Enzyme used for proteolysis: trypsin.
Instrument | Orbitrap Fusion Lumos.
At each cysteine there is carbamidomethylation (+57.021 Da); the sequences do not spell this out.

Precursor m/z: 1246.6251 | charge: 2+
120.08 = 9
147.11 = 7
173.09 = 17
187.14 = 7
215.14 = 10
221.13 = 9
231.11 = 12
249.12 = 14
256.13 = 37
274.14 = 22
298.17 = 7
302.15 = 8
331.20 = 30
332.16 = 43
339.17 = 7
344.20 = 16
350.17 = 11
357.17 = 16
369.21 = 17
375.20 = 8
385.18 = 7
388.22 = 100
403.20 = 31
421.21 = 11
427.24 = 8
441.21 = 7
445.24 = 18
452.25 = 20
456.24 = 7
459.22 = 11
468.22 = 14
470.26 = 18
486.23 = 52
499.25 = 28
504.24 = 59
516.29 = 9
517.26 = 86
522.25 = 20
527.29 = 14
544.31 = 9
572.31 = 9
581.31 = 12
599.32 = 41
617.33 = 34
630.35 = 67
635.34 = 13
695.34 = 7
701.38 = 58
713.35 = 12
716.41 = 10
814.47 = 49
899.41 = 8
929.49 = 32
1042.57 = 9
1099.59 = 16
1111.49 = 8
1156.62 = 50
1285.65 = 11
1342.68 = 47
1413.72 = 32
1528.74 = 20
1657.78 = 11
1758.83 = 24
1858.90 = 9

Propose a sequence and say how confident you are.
{"TATFTIVTEDAGEGGLDLAIEGPSK": "99%"}

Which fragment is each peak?
120.08 -> immonium F; 147.11 -> y1; 173.09 -> b2; 187.14 -> internal TI-CO; 215.14 -> internal TI; 221.13 -> internal TF-CO; 231.11 -> internal TF-H2O; 249.12 -> internal TF; 256.13 -> b3-H2O; 274.14 -> b3; 331.20 -> y3; 332.16 -> internal TFT-H2O; 350.17 -> internal TFT; 357.17 -> internal EGGL; 388.22 -> y4; 403.20 -> b4-H2O; 421.21 -> b4; 499.25 -> y5-H2O; 504.24 -> b5-H2O; 517.26 -> y5; 522.25 -> b5; 617.33 -> b6-H2O; 630.35 -> y6; 635.34 -> b6; 701.38 -> y7; 814.47 -> y8; 929.49 -> y9; 1042.57 -> y10; 1099.59 -> y11; 1156.62 -> y12; 1285.65 -> y13; 1342.68 -> y14; 1413.72 -> y15; 1528.74 -> y16; 1657.78 -> y17; 1758.83 -> y18